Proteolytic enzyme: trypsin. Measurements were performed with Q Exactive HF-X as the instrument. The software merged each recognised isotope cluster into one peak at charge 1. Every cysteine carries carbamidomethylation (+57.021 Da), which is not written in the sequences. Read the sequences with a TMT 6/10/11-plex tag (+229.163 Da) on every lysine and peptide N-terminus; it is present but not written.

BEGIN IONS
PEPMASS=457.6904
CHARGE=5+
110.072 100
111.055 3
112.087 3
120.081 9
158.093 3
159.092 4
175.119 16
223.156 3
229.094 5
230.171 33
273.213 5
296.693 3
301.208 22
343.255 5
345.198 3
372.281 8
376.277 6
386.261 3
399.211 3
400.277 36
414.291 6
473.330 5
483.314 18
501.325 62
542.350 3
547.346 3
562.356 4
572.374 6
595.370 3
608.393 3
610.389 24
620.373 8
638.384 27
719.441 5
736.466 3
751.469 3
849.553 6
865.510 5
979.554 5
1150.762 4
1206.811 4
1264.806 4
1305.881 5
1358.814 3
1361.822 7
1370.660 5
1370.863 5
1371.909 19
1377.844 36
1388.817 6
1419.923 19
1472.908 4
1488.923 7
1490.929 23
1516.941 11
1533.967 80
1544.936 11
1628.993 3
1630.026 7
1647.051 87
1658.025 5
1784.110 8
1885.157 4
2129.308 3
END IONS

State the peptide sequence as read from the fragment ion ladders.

The precursor at m/z 457.6904, charge 5+, has a neutral mass of 2283.416 Da.

Reading from the C-terminal end, the y series starts at water plus a proton (19.018):
y1 175.119: +156.101 = R
y(n) 736.466: +561.347 = a gap, left open
y(n) 849.553: +113.087 = L/I
y(n) 1206.811: +357.258 = K(+229.16)
y(n) 1305.881: +99.070 = V
y(n) 1419.923: +114.042 = N
y(n) 1533.967: +114.044 = N
y(n) 1647.051: +113.084 = L/I
y(n) 1784.110: +137.059 = H
y(n) 1885.157: +101.047 = T
Last y ion to whole peptide (MH+): 399.27 = tentatively A + V, or G + L/I, after taking off the terminal +229.16, order unknown

From the N-terminus, the b series, with one proton (1.007) as its origin:
b1 301.208: +300.201 = A with the terminal +229.16
b2 400.277: +99.069 = V
b3 501.325: +101.048 = T
b4 638.384: +137.059 = H
b5 751.469: +113.085 = L/I
b6 865.510: +114.041 = N
b7 979.554: +114.044 = N

That gives AVTHLNNVKL(561.347 Da)R; these steps do not settle the rest. Read L as L or I.

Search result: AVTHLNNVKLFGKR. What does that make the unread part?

- FGK(tmt): calculated 561.348, observed 561.347
Whole peptide: calculated 2283.415 Da, measured 2283.416.

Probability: 0.99
Fragment assignments: y1+ +R at 175.12, y4+ +FGK at 736.47, y5+ +L at 849.55, y6+ +K at 1206.81, y7+ +V at 1305.88, y8+ +N at 1419.92, y9+ +N at 1533.97, y10+ +L at 1647.05, y11+ +H at 1784.11, y11+++ at 595.37, y12+ +T at 1885.16, b1+ +A at 301.21, b2+ +V at 400.28, b3+ +T at 501.33, b4+ +H at 638.38, b5+ +L at 751.47, b6+ +N at 865.51, b7+ +N at 979.55, y1-NH3+ at 158.09, y3-NH3+ at 572.37, y4-NH3+ at 719.44, y9-NH3+ at 1516.94, y10-NH3+ at 1630.03, b3-H2O+ at 483.31, b4-H2O+ at 620.37, a1+ at 273.21, a2+ at 372.28, a3+ at 473.33, a4+ at 610.39, int(NN) at 229.09, int(FGK) at 562.36, immonium H at 110.07, immonium R-NH3 at 112.09, immonium F at 120.08, intact tag at 230.17